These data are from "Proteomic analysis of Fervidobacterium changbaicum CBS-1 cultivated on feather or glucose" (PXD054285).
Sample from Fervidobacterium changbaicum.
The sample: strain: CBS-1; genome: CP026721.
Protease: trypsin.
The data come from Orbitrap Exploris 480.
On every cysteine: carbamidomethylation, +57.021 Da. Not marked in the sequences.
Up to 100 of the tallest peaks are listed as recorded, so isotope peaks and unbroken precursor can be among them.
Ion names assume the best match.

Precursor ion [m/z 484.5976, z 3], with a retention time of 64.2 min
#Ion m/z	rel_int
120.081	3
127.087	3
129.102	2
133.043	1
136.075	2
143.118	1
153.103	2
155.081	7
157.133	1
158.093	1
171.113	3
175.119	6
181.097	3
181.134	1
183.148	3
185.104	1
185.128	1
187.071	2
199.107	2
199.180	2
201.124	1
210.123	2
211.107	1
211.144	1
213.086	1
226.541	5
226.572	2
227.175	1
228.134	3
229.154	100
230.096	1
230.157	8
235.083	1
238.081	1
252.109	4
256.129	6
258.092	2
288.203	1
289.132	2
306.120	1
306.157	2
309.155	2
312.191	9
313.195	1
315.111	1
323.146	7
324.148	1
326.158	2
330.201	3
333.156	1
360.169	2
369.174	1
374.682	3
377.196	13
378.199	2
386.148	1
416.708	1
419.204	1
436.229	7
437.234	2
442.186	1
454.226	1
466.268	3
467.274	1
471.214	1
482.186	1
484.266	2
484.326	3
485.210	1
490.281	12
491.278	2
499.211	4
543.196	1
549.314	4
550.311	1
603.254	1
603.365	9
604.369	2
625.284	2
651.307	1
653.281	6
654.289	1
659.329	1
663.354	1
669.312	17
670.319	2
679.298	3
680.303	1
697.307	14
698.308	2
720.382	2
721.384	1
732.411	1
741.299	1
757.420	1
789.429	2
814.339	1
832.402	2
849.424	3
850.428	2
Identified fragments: y1 +R (175.119) | y2 +M (306.157) | y3 +A (377.196) | y4 +L (490.281) | y5 +L (603.365) | y6 +E (732.411) | y7 +G (789.429) | b2 +NH (252.109) | b3 +A (323.146) | b4 +L (436.229) | b5 +L (549.314) | b6 +N (663.354) | b7 +G (720.382) | b8 +E (849.424) | y1-NH3 (158.093) | y2-NH3 (289.132) | y3-NH3 (360.169) | b2-NH3 (235.083) | b3-NH3 (306.120) | b4-NH3 (419.204) | b8-NH3 (832.402) | b3 M+1 (324.148) | y3 M+1 (378.199) | b4 M+1 (437.234) | y5 M+1 (604.369) | b7 M+1 (721.384) | b8 M+1 (850.428)
Best hit: NHALLNGELLAMR
Est. probability: 99%
Modifications: none
Chemical formula: C62H106N20O18S
Theoretical neutral mass: 1450.7715 Da
Error: -0.3 ppm
Backbone bonds with an ion: 11 of 12
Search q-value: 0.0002
Species: Fervidobacterium changbaicum
Neutral mass: 1450.771 Da